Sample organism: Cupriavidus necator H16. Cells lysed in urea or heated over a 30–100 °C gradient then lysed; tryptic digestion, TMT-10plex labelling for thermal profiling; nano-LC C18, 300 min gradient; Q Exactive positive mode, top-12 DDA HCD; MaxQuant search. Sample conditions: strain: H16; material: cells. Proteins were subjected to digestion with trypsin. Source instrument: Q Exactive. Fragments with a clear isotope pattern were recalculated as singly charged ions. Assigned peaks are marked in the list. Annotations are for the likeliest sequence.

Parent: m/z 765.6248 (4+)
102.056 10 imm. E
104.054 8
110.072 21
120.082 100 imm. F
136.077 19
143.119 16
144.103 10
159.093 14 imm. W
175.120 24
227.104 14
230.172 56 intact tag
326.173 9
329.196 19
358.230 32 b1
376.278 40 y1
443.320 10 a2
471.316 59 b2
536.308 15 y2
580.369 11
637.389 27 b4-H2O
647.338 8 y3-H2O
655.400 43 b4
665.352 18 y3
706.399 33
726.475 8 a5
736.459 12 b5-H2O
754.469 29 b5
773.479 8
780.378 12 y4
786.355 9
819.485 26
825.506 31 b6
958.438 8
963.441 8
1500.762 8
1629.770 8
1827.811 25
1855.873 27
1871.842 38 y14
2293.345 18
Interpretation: (+229.16)-QIPSVAFTDPEVAWAGLTEDEC(+57.02)K(+229.16) with a calcium ion in place of two protons (+37.947 Da); the site is not settled (about even, 40%)